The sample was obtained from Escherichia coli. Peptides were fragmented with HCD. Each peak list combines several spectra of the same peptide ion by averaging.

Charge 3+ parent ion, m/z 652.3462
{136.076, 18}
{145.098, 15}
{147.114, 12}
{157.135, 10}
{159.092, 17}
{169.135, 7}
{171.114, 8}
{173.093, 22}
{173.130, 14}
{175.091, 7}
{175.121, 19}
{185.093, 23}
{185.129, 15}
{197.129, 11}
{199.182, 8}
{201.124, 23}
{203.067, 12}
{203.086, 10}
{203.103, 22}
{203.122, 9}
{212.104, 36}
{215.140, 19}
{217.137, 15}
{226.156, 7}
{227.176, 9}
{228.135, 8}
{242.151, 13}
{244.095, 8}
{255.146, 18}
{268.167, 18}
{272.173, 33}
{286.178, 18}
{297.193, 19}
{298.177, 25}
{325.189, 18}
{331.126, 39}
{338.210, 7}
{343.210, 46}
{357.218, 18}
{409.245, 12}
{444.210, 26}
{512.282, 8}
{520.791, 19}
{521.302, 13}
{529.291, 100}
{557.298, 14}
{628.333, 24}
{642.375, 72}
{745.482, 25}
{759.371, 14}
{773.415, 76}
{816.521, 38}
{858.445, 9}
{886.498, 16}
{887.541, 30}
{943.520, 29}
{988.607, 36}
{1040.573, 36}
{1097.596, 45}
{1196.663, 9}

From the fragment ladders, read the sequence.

Precursor: m/z 652.3462; charge: 3+; neutral mass: 1954.017 Da.

y ladder, read from the C-terminal end, beginning with water plus a proton (19.018):
y1 175.121: +156.103 = R
y2 272.173: +97.052 = P
y3 343.210: +71.037 = A
y4 529.291: +186.081 = W
y5 642.375: +113.084 = L/I
y6 773.415: +131.040 = M
y7 886.498: +113.083 = L/I
y8 943.520: +57.022 = G
y9 1040.573: +97.053 = P
y10 1097.596: +57.023 = G
y11 1196.663: +99.067 = V
Subtracting the last y ion from MH+: 758.36 = unidentified residues

Series: b; read from: N-terminus; start: a proton (1.007):
b2 203.067: +202.060 = a gap that could be A + M, or C + V, or D + S
b3 331.126: +128.059 = Q
b4 444.210: +113.084 = L/I
b5 557.298: +113.088 = L/I
b6 628.333: +71.035 = A
b7 759.371: +131.038 = M
b8 858.445: +99.074 = V

These steps get as far as (202.060 Da)QLLAMVGPGLMLWAPR, leaving the gaps open. L stands for leucine or isoleucine, which have the same mass.

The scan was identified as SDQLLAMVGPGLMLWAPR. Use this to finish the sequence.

SD accounts for the 202.060 gap (calc. 202.059).
Whole peptide: calculated 1954.017 Da, measured 1954.017.

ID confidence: 0.99
Annotated peaks: 175.121 is y1; 272.173 is y2; 343.210 is y3; 529.291 is y4; 642.375 is y5; 773.415 is y6; 886.498 is y7; 943.520 is y8; 1040.573 is y9; 520.791 is y9^2; 1097.596 is y10; 1196.663 is y11; 203.067 is b2; 331.126 is b3; 444.210 is b4; 557.298 is b5; 628.333 is b6; 759.371 is b7; 858.445 is b8; 255.146 is y2-17; 157.135 is internal LA-28; 171.114 is internal GL; 175.091 is internal AM-28; 185.129 is internal LA; 199.182 is internal LL-28; 203.086 is internal AM; 212.104 is internal GPG; 227.176 is internal LL; 242.151 is internal QL; 244.095 is internal DQ; 268.167 is internal PGL; 325.189 is internal GPGL; 159.092 is imm. W; 521.302 is y9^2 iso1